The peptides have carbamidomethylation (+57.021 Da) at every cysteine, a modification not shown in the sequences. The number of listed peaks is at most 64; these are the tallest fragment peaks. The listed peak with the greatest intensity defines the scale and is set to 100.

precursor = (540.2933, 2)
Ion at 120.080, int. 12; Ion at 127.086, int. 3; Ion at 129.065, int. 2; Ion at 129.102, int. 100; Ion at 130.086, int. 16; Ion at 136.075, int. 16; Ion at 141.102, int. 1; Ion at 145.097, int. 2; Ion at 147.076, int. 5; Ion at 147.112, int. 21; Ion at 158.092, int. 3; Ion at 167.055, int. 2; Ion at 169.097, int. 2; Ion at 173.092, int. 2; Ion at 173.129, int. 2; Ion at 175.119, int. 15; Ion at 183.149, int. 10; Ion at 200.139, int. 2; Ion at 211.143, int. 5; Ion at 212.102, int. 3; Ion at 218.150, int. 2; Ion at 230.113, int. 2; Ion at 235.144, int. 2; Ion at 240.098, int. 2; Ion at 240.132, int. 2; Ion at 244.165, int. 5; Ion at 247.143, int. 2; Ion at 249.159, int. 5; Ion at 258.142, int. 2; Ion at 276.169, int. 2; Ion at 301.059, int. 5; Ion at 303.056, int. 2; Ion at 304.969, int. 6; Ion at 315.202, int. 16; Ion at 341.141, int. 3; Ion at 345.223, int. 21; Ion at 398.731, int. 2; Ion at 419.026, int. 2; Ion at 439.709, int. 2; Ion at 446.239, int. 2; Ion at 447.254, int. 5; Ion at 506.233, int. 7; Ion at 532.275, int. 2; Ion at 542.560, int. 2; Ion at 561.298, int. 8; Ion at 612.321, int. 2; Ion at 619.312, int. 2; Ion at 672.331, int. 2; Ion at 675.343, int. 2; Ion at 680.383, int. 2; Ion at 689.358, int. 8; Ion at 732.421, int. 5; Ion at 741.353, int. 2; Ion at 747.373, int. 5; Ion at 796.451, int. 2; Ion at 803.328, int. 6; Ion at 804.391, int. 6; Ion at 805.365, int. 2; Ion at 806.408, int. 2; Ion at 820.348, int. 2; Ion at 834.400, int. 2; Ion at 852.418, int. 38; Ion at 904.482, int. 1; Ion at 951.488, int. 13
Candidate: KVYQTDGLR [0.99]
Modifications: none
Elemental formula: C47H78N14O15
Theoretical neutral mass: 1078.5771 Da
Intensity explained: 30%
Cleavages seen: 6 of 8
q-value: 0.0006
Precursor neutral mass: 1078.572 Da
Residues the ladder does not order: T5-D6, G7-L8
Identified fragments:
852.418,y7
345.223,y3
136.075,Imm-Y
175.119,y1
951.488,y8
689.358,y6
561.298,y5
211.143,b2-NH3
158.092,y1-NH3
672.331,y6-NH3

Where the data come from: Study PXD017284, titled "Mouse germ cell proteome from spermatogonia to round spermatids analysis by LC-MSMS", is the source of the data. The biological source of the sample is Mus musculus. The sample: material: male germ cells; fraction: fraction 2. Protease for the digest: trypsin. Note that the data were acquired on Q Exactive HF with HCD fragmentation.